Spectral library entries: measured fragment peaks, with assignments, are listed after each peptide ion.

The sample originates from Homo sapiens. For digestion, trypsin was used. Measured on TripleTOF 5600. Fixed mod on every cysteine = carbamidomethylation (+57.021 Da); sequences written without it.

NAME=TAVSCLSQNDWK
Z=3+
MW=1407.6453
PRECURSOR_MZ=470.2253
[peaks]
> 86.10 64.4 imm L/I
> 101.07 10.9 imm Q
> 110.07 9.9
> 120.08 11.7
> 143.12 9.9
> 145.10 26.6 a(2)
> 147.11 11.7
> 159.09 12.6 imm W
> 173.09 24.6 b(2)
> 197.12 12.5
> 203.06 15.4
> 244.16 27.1 a(3)
> 244.18 16.4
> 270.15 14.4
> 272.17 34.6 b(3)
> 288.20 11.8
> 316.15 12.6
> 316.16 11.8 y(2)-NH3
> 329.12 16.2
> 333.20 52.7 y(2)
> 341.18 10.7 b(4)-H2O
> 359.18 9.9
> 360.19 10.7
> 376.21 15.6
> 384.13 13.7
> 387.19 15.4
> 389.18 10.3 y(6)++
> 402.14 13.5
> 410.21 10.9
> 420.16 13.5
> 436.26 11.7
> 445.19 11.9
> 454.29 27.2
> 454.31 12.0
> 486.26 11.3
> 501.21 19.0 b(5)-H2O
> 501.23 12.7
> 513.32 15.4
> 519.22 40.1 b(5)
> 519.25 14.6
> 553.38 21.3
> 562.25 12.8
> 562.28 40.1
> 563.26 14.0
> 566.25 10.8
> 569.27 13.7
> 624.41 51.0
> 624.44 11.9
> 632.32 15.2 b(6)
> 673.30 35.7 y(5)-NH3
> 673.32 13.5
> 688.39 18.1
> 690.32 54.4 y(5)
> 690.35 23.6
> 737.52 15.5
> 742.31 10.1
> 760.33 17.0 y(6)-NH3
> 760.35 12.5
> 777.35 100.0 y(6)
> 777.38 76.3
> 890.45 12.5 y(7)
//
ID confidence: 99%